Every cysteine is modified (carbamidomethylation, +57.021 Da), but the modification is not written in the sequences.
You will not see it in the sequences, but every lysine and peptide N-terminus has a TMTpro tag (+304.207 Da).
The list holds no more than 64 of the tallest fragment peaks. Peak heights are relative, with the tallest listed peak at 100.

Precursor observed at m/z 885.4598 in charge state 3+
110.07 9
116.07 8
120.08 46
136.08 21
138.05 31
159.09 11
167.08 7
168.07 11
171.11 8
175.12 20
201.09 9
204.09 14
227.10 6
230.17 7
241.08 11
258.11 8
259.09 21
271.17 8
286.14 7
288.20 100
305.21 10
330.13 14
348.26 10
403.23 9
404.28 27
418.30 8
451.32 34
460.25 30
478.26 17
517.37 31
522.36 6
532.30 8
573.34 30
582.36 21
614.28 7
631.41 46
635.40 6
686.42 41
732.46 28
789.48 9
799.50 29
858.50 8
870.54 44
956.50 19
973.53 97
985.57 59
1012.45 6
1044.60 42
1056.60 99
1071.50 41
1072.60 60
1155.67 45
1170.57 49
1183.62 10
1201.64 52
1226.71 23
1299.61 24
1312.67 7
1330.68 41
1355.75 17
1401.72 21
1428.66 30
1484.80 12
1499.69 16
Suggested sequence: VLNTGS(ph)DVEEAVADALLLGDIR (0.98)
Modified residues: phosphorylation on S6
Chemical formula: C105[13C]7H190N27[15N]2O42P
Explained intensity: 77%
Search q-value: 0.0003
From protein: CLIP-associating protein 2 (Clasp2, Q99JD4)
Position in protein: 576-597
Order not fixed by the main ion series: S6-D7
Annotated peaks: 175.12 is y1, 288.20 is y2, 403.23 is y3, 460.25 is y4, 573.34 is y5, 686.42 is y6, 799.50 is y7, 870.54 is y8, 985.57 is y9, 1056.60 is y10, 1155.67 is y11, 1226.71 is y12, 1355.75 is y13, 1484.80 is y14, 404.28 is b1, 517.37 is b2, 631.41 is b3, 732.46 is b4, 789.48 is b5, 1071.50 is b7, 1170.57 is b8, 1299.61 is b9, 1428.66 is b10, 1499.69 is b11, 271.17 is y2-NH3, 858.50 is b6-H3PO4, 973.53 is b7-H3PO4, 1072.60 is b8-H3PO4, 1201.64 is b9-H3PO4, 1330.68 is b10-H3PO4, 1401.72 is b11-H3PO4, 171.11 is AV internal, 201.09 is EA internal, 241.08 is EE-H2O internal, 258.11 is ADA internal, 259.09 is EE internal, 286.14 is VAD internal, 330.13 is EEA internal, 305.21 is cleaved tag

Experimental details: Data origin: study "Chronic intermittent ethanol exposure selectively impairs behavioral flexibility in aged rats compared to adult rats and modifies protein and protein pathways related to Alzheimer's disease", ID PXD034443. Derived from Rattus norvegicus. Recorded for this sample: material: hippocampus; time: young adult (8 weeks old at start); extract: phosphopeptide enrichment; tmt mix: ethanol gavage and water gavage rats; fraction: 3. The proteins had been digested by trypsin. The spectra were recorded on Q Exactive HF.